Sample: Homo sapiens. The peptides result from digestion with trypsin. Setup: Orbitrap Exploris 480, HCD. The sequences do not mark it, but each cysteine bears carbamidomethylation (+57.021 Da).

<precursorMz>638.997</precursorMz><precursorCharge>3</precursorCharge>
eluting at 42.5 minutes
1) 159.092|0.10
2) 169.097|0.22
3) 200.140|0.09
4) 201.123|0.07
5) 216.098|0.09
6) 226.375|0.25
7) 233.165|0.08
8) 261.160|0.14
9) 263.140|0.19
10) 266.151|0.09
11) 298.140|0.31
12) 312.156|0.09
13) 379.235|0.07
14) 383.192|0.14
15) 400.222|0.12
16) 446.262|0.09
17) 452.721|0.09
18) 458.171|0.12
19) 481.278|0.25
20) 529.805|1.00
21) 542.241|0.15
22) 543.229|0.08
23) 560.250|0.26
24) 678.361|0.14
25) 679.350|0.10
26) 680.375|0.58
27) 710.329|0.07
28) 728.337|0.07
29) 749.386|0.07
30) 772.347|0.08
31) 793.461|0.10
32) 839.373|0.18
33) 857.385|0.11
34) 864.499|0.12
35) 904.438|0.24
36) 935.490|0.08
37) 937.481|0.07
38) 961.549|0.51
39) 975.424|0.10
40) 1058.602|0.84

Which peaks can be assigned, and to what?
| m/z | ion |
|---|---|
| 169.097 | int. PA |
| 201.123 | int. SL |
| 216.098 | b2 |
| 266.151 | int. PPA |
| 298.140 | int. PAE |
| 312.156 | b3-NH3 |
| 379.235 | int. PPAL |
| 383.192 | b4-NH3 |
| 400.222 | b4 |
| 446.262 | y4 |
| 458.171 | int. CPAE |
| 481.278 | y9++ |
| 529.805 | y10++ |
| 542.241 | b5-H2O |
| 543.229 | b5-NH3 |
| 560.250 | b5 |
| 680.375 | y6 |
| 710.329 | b7-H2O |
| 728.337 | b7 |
| 749.386 | y14-H2O++ |
| 793.461 | y7 |
| 839.373 | b8-H2O |
| 857.385 | b8 |
| 864.499 | y8 |
| 961.549 | y9 |
| 1058.602 | y10 |

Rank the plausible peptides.
1. QSLACPAEPPALPHGLEK, 0.99